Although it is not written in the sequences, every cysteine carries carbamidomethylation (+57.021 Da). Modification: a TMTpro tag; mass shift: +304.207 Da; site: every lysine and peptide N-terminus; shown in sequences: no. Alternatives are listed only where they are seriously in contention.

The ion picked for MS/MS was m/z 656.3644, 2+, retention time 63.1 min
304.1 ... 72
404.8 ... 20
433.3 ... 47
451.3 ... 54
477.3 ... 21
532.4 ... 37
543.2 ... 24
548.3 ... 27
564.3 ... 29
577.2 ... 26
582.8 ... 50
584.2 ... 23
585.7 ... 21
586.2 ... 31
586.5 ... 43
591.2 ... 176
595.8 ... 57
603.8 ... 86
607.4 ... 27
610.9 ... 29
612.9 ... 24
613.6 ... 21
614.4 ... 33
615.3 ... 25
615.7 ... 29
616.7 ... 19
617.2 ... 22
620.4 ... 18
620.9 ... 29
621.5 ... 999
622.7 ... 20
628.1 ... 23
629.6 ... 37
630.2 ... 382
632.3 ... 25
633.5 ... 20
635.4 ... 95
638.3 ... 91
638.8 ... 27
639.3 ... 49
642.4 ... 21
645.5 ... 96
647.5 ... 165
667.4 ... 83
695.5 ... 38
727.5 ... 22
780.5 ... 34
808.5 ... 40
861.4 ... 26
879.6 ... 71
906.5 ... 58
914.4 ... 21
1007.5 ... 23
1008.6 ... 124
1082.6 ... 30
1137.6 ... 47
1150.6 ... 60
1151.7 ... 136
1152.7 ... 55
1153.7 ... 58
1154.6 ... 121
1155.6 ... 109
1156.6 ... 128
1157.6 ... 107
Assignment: TAAFLAEER (0.90)
Mods: only the fixed ones; Theoretical neutral mass: 1310.7155 Da; Mass error: -1.0 ppm; Explained intensity: 18%; Bond coverage: 8 of 8; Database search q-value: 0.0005; From protein: Methyltransferase (KY5_4520, A0A291QD77); Taxon: Streptomyces formicae; Observed mass: 1310.714 Da
Ions assigned: {"parent-H2O++": 647.5, "b(7)": 1008.6, "a(4)": 667.4, "y(2)": 304.1, "b(6)": 879.6, "y(8)": 906.5, "y(3)": 433.3, "b(8)": 1137.6, "b(5)": 808.5, "b(4)": 695.5, "b(3)": 548.3, "y(5)": 617.2, "b(2)": 477.3}

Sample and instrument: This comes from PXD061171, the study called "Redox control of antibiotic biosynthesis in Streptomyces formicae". The biological source of the sample is Streptomyces formicae. Experimental condition: material: whole-cell biomass; medium: SFM agar; time: 5 days growth. Digestion: trypsin. Peptides were fragmented with CID and the spectra were recorded on Orbitrap Eclipse. The fragment scans are low resolution (about ±0.5 m/z).